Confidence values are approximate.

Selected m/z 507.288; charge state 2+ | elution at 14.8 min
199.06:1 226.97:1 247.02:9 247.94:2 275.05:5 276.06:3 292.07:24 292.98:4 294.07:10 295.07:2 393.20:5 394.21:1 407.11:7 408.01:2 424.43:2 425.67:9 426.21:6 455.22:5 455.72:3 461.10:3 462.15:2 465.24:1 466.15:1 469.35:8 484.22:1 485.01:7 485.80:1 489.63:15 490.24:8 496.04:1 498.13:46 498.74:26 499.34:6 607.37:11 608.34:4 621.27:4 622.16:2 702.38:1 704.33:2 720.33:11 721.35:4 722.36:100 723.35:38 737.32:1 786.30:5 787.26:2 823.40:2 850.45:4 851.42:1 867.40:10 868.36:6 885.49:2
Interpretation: YKDTIVFK - secure
Molecular formula: C49H76N10O13
Bonds covered: 6 of 7
From protein: C4b-binding protein alpha chain (C4BPA, P04003)
Protein positions: 259-266
Protein's organism: Homo sapiens
Precursor neutral mass: 1012.561 Da
Specificity: one end was not made by the enzyme
Residues the ladder does not order: T4-I5
Explained peaks: 275.05 -> b2-NH3; 292.07 -> b2; 294.07 -> y2; 393.20 -> y3; 394.21 -> y3 iso1; 407.11 -> b3; 408.01 -> b3 iso1; 425.67 -> y7++; 490.24 -> b4-H2O; 498.13 -> prec-H2O++; 607.37 -> y5; 608.34 -> y5 iso1; 621.27 -> b5; 622.16 -> b5 iso1; 702.38 -> b6-H2O; 704.33 -> y6-H2O; 720.33 -> b6; 721.35 -> b6 iso1; 722.36 -> y6; 723.35 -> y6 iso1; 867.40 -> b7; 868.36 -> b7 iso1

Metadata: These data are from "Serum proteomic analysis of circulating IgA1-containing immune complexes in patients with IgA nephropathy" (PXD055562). Biological source: Homo sapiens. Digested with trypsin. Measured on LTQ Orbitrap Velos. Low-resolution MS/MS; allow 0.5 m/z on fragment masses.